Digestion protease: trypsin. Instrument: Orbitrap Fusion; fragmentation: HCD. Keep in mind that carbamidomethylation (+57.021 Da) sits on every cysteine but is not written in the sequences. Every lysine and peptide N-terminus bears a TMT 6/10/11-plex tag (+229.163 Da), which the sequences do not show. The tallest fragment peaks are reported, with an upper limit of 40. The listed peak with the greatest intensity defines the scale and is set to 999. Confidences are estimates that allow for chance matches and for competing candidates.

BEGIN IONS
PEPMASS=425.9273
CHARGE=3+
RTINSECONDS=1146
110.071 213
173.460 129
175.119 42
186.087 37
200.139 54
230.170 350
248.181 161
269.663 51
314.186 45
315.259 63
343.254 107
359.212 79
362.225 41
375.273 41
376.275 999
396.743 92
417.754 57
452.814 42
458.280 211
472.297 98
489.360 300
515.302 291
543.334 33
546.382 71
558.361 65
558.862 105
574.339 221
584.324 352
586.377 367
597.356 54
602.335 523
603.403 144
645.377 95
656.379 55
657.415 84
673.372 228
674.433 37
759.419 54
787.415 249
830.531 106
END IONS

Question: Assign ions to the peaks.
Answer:
y1: 376.275
y2: 489.360
y3: 603.403
y4: 674.433
b1: 343.254
b2: 458.280
b3: 515.302
b4: 602.335
b5: 673.372
b6: 787.415
y3-17: 586.377
y4-17: 657.415
b4-18: 584.324
a1: 315.259
a4: 574.339
a5: 645.377
a6: 759.419
int. AN: 186.087
whole tag: 230.170

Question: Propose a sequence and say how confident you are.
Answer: IDGSANLK
Conf.: confident, 99%

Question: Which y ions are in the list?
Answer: y1, y2, y3 and y4.

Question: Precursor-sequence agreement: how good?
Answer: The error is +0.1 ppm, given a calculated m/z of 425.9273.